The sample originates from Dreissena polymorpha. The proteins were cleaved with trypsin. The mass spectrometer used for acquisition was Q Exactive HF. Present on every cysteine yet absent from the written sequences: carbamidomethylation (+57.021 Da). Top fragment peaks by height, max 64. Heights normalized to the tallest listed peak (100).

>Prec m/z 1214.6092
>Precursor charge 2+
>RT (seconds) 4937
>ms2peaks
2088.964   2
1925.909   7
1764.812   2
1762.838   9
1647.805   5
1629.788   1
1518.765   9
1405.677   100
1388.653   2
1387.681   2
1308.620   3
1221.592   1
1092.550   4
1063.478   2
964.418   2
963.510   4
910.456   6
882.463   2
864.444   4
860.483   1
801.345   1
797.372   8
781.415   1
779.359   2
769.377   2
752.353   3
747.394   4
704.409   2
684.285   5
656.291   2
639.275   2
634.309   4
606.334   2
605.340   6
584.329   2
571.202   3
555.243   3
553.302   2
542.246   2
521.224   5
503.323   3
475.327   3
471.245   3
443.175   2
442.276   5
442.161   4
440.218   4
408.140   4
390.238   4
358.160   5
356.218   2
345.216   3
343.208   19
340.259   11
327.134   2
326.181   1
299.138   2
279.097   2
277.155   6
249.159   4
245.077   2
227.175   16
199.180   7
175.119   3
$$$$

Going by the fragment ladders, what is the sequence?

Precursor at m/z 1214.6092 and 2+, hence neutral mass 2427.204 Da.

The y ions, taken from the C-terminus, build up from water plus a proton (19.018):
y1 175.119: +156.101 = R
y3 343.208: +168.089 = a gap consistent with A + P
y4 442.276: +99.068 = V
y5 605.340: +163.064 = Y
y6 704.409: +99.069 = V
y7 864.444: +160.035 = C(+57.02)
y8 963.510: +99.066 = V
y9 1092.550: +129.040 = E
y10 1221.592: +129.042 = E
y11 1308.620: +87.028 = S
y12 1405.677: +97.057 = P
y13 1518.765: +113.088 = L/I
y14 1647.805: +129.040 = E
y15 1762.838: +115.033 = D
y16 1925.909: +163.071 = Y
y17 2088.964: +163.055 = Y
The gap from the last y ion to the whole peptide (MH+) is 339.25, which corresponds to a stretch of undetermined residues

Take a proton (1.007) as the start and read the b series from the N-terminus:
b2 227.175: +226.168 = maybe L/I + L/I
b3 340.259: +113.084 = L/I
b4 503.323: +163.064 = Y
b6 781.415: +278.092 = a gap consistent with D + Y, or F + M, or M + M(+15.99)
b7 910.456: +129.041 = E

Reading, N- to C-terminus: (226.168 Da)LYYDELPSEEVCVYV(168.089 Da)R (unresolved stretches are given as masses). Any L could be I.

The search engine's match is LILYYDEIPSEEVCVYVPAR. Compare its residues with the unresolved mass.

226.168 Da is LI, whose residues add up to 226.168.
168.089 Da is PA, whose residues add up to 168.090.
Peptide mass: 2427.203 Da (calculated).

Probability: 99%
Matched peaks: y12 = 1405.677, y3 = 343.208, b2 = 227.175, b3 = 340.259, y13 = 1518.765, y15 = 1762.838, a2 = 199.180, y16 = 1925.909, y5 = 605.340, int LY = 277.155, b7 = 910.456, y4 = 442.276, y14 = 1647.805, int DEI = 358.160, int YDEI = 521.224, int YDE = 408.140, int ILY = 390.238, y8 = 963.510, y7 = 864.444, int YYD = 442.161, int LY-28 = 249.159, y9 = 1092.550, int LYY = 440.218, int YYDE = 571.202, int LYYD = 555.243, b4 = 503.323, y11 = 1308.620, a4 = 475.327, y1 = 175.119, int PSEE = 443.175, y12-17 = 1388.653, y6 = 704.409, int YY = 327.134, int ILYY = 553.302, int YD = 279.097, int PSEEV = 542.246, y17 = 2088.964, int DE = 245.077, int YY-28 = 299.138, a7 = 882.463, b6 = 781.415, y3-17 = 326.181, y14-18 = 1629.788, y10 = 1221.592